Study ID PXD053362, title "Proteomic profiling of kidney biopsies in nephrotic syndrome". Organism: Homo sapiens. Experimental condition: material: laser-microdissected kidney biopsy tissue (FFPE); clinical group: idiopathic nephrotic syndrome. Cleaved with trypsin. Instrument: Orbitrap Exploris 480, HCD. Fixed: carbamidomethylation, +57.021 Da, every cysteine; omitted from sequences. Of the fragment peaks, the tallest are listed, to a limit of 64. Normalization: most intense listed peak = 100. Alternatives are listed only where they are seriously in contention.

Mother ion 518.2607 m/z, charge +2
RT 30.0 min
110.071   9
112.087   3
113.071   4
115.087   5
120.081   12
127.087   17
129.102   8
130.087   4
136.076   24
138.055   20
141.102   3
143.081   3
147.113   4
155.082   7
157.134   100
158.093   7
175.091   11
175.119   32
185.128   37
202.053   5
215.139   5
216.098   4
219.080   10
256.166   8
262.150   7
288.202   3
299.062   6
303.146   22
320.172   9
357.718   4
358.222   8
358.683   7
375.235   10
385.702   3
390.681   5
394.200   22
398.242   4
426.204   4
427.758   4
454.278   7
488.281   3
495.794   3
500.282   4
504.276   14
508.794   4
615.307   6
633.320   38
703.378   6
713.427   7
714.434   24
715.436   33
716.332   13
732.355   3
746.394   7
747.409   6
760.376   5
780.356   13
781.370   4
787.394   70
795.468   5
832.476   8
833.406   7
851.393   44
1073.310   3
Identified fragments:
ion	m/z
y(1) +R	175.119
y(2) +S	262.150
y(3) +I	375.235
y(4) +E	504.276
y(5) +E	633.320
y(6) +M[Oxidation]	780.356
y(6)^2	390.681
y(7) +A	851.393
y(7)^2	426.204
b(2) +AI	185.128
b(3) +A	256.166
y(1)-17	158.093
y(5)-18	615.307
y(6)-64^2	358.683
y(7)-64	787.394
y(7)-64^2	394.200
a(2)	157.134
int(AM[Oxidation])	219.080
immonium R-17	112.087
Proposed sequence: AIAM[Oxidation]EEISR - very strong
Chemical formula: C42H74N12O16S | Calculated mass: 1034.5066 Da | Mass error: +0.2 ppm | Matched intensity: 55% | Bond coverage: 7 of 8 | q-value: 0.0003 | From protein: Short-chain specific acyl-CoA dehydrogenase, mitochondrial (ACADS, P16219) | Location: 99-107 | Organism: Homo sapiens | Observed mass: 1034.507 Da | Stretches of unproven order: A1-I2